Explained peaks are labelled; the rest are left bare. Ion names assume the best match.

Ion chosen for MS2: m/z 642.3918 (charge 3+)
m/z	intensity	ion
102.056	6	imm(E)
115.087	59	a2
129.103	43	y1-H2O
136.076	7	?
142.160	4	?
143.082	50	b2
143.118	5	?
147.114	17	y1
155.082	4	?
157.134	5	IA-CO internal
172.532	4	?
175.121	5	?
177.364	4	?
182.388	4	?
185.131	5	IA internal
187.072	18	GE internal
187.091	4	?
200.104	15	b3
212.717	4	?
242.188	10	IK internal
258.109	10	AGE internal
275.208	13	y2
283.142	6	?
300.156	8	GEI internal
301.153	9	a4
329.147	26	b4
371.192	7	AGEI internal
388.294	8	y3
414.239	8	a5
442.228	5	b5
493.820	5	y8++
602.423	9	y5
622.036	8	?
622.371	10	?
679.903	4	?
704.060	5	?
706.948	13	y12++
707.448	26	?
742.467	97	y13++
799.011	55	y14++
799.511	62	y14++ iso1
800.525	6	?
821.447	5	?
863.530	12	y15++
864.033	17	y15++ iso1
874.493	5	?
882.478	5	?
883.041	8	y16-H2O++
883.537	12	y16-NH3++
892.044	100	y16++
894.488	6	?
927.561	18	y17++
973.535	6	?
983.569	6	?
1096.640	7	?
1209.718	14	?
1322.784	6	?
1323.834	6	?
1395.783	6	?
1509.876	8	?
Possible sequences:
  AAGEIAEAILRIDTIIKK (confidence 99%)
Elemental formula: C86H153N23O26
Precursor mass error: +9.3 ppm
Matched intensity: 79%
Order not fixed by the main ion series: E7-L10, R11-D13, T14-I15

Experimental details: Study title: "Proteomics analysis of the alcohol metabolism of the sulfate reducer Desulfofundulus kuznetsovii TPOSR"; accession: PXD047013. The biological source of the sample is Desulfofundulus sp. TPOSR. The proteins were cleaved with trypsin. MS/MS on Orbitrap Exploris 480, fragmentation by HCD.